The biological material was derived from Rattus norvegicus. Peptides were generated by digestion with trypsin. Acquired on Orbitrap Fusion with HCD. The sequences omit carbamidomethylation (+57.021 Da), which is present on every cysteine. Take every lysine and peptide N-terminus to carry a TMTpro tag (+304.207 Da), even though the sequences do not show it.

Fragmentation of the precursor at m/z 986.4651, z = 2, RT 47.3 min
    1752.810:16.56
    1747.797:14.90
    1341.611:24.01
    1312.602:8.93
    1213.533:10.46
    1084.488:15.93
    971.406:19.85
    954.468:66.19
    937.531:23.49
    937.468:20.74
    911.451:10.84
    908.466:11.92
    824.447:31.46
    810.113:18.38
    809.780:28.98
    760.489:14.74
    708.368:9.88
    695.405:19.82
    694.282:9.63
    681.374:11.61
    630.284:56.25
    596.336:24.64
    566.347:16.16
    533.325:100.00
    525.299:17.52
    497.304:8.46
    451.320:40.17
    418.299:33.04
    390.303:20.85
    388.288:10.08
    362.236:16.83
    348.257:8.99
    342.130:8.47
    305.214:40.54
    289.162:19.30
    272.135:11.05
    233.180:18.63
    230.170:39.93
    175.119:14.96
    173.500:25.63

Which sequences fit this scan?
{"GYAVELPEDM[Oxidation]EENR": "very strong"}

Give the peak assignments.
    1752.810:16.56 [none]
    1747.797:14.90 [none]
    1341.611:24.01 [none]
    1312.602:8.93 [y11-CH4SO]
    1213.533:10.46 [y10-CH4SO]
    1084.488:15.93 [y9-CH4SO]
    971.406:19.85 [y8-CH4SO]
    954.468:66.19 [parent-CH4SO²⁺]
    937.531:23.49 [b6]
    937.468:20.74 [none]
    911.451:10.84 [none]
    908.466:11.92 [none]
    824.447:31.46 [b5]
    810.113:18.38 [none]
    809.780:28.98 [none]
    760.489:14.74 [none]
    708.368:9.88 [none]
    695.405:19.82 [b4]
    694.282:9.63 [y5]
    681.374:11.61 [none]
    630.284:56.25 [y5-CH4SO]
    596.336:24.64 [b3]
    566.347:16.16 [none]
    533.325:100.00 [none]
    525.299:17.52 [b2]
    497.304:8.46 [a2]
    451.320:40.17 [none]
    418.299:33.04 [none]
    390.303:20.85 [none]
    388.288:10.08 [none]
    362.236:16.83 [b1]
    348.257:8.99 [none]
    342.130:8.47 [int(PED)]
    305.214:40.54 [whole tag]
    289.162:19.30 [y2]
    272.135:11.05 [y2-NH3]
    233.180:18.63 [none]
    230.170:39.93 [none]
    175.119:14.96 [y1]
    173.500:25.63 [none]

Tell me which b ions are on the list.
b1, b2, b3, b4, b5 and b6.

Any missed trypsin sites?
None present.